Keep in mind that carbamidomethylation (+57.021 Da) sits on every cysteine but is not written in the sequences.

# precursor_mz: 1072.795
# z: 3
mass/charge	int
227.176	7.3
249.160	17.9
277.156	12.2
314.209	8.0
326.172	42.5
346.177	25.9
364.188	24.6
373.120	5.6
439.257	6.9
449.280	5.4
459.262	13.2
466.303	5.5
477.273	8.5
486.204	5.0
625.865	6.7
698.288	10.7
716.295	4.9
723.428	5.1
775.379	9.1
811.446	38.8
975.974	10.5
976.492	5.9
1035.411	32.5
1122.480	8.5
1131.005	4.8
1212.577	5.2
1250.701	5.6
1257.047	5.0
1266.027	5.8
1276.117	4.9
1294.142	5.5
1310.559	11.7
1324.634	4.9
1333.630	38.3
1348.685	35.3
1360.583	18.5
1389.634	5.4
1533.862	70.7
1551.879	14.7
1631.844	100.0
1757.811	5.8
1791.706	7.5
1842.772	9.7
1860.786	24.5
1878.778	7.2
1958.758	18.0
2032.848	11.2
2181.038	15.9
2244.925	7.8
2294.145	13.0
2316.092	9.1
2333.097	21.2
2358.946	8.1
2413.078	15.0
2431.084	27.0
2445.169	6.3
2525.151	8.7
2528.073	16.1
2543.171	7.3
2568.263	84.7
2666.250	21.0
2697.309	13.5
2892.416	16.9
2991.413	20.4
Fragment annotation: 775.379 = y6, 1310.559 = y10, 277.156 = b2 +LY, 364.188 = b3 +S, 477.273 = b4 +L, 1212.577 = y10-H3PO4, 1878.778 = y16-H3PO4, 1958.758 = y16-H2O, 2358.946 = y20-H3PO4, 346.177 = b3-H2O, 459.262 = b4-H2O, 249.160 = a2, 449.280 = a4
Sequences that fit:
* LYSLLGIDLT[Phospho]APSNNSS[Phospho]PRDS[Phospho]PCKENK	0.35
* LYSLLGIDLTAPS[Phospho]NNSS[Phospho]PRDS[Phospho]PCKENK	0.25
* LYSLLGIDLTAPSNNS[Phospho]S[Phospho]PRDS[Phospho]PCKENK	0.20
* something unlisted	0.20
Same sequence; the site is what is uncertain.
Precursor neutral mass: 3215.363 Da

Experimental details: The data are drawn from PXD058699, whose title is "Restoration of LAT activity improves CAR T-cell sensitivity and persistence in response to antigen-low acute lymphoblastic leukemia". Biological source: Homo sapiens. The protein sample was treated with trypsin for digestion. Instrument used: Q Exactive HF-X. Fragment m/z values are singly charged equivalents where a charge could be assigned, and as recorded otherwise.